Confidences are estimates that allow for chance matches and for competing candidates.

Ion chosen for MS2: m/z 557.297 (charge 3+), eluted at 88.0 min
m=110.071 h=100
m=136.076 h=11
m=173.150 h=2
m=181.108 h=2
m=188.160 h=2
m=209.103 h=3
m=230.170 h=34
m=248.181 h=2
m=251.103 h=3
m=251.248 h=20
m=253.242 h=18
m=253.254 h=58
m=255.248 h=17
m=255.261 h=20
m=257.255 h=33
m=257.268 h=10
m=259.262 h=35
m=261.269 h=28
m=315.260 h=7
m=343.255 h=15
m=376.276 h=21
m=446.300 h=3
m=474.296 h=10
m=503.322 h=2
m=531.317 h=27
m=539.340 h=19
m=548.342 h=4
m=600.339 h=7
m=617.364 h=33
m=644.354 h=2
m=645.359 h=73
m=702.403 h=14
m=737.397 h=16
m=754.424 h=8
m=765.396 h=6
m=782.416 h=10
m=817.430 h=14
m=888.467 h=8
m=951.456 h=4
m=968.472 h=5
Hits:
1. (tmt)-LMGNHADYYK(tmt) [99%]
Matched intensity: 60%
Measured neutral mass: 1668.869 Da
Annotated peaks: 376.276 y1 | 539.340 y2 | 702.403 y3 | 817.430 y4 | 888.467 y5 | 343.255 b1 | 474.296 b2 | 531.317 b3 | 645.359 b4 | 782.416 b5 | 765.396 b5-NH3 | 951.456 b7-NH3 | 315.260 a1 | 446.300 a2 | 503.322 a3 | 617.364 a4 | 754.424 a5 | 181.108 internal HA-CO | 209.103 internal HA | 110.071 immonium H | 136.076 immonium Y | 230.170 cleaved tag

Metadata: Species: Mytilus galloprovincialis. Sample conditions: material: oocytes; multiplexed conditions: seawater control, DMSO 1.5 M, ethylene glycol 1.5 M, each cryoprotectant with flash freezing or monitored slow freezing; fraction: 5. The protease used was trypsin. The mass spectrometer was LTQ Orbitrap Elite.